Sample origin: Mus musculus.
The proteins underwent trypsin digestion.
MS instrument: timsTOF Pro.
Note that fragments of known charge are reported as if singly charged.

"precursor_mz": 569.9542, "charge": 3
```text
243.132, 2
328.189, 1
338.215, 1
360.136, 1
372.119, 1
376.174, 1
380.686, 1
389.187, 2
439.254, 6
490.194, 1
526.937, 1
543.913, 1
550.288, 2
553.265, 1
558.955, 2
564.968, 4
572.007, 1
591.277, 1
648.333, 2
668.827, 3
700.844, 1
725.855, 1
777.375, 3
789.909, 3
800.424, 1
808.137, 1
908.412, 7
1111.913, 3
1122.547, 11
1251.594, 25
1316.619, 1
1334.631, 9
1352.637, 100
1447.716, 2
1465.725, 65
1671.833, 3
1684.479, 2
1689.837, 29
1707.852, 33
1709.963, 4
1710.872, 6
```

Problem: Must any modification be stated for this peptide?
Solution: Yes, it carries hydroxyisobutyrylation on K6.

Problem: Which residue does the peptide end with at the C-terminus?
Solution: Residue: arginine (R).

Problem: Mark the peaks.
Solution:
y5: 648.333
y6 +E: 777.375
y6^2+: 389.187
y7 +M: 908.412
y8 +K(+86.04): 1122.547
y9 +E: 1251.594
y10 +T: 1352.637
y11 +I: 1465.725
y12^2+ +L: 789.909
y12^3+: 526.937
b2 +EL: 243.132
y8-NH3^2+: 553.265
y10-H2O: 1334.631
y11-H2O: 1447.716
b4-H2O: 439.254
precursor: 1707.852

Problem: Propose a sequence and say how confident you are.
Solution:
1) ELITEK(+86.04)MEETKDR (highly likely)